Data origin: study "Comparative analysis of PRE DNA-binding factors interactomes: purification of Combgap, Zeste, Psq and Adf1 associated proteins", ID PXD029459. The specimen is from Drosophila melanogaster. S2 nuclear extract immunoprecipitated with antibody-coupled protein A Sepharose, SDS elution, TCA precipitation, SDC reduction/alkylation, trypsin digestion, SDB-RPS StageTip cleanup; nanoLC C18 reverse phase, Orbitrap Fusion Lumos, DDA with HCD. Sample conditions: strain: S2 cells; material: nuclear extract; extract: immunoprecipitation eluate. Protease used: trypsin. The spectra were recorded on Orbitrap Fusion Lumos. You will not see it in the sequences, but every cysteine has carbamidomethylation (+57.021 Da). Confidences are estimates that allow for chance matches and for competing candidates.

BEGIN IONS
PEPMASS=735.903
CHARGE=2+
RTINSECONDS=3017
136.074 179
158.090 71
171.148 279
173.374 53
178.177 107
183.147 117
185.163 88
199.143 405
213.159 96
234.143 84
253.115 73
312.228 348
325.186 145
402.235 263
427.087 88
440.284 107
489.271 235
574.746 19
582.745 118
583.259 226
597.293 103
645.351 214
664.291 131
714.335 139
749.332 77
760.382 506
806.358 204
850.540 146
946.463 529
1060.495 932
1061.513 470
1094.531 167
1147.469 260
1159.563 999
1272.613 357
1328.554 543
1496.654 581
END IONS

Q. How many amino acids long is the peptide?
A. It contains 14 residues.

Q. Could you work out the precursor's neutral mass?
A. Result 1469.791 Da; calc: (m/z − 1.00728) × 2.

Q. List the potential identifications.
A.
* VVIVNWDGVSPSAK, near certain

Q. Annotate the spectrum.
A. 171.148 -> a2+ | 185.163 -> internal VI-CO | 199.143 -> b2+ | 213.159 -> internal VI | 312.228 -> b3+ | 402.235 -> y4+ | 489.271 -> y5+ | 645.351 -> y7+ | 760.382 -> y8+ | 946.463 -> y9+ | 1060.495 -> y10+ | 1159.563 -> y11+

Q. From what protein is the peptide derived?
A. Regucalcin (regucalcin-RD, C6TP78), residues 101 to 114 (shared; other genes: 1).

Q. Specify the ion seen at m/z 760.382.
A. The peak at m/z 760.382 is y8+: the last 8 residues (DGVSPSAK), charge 1+.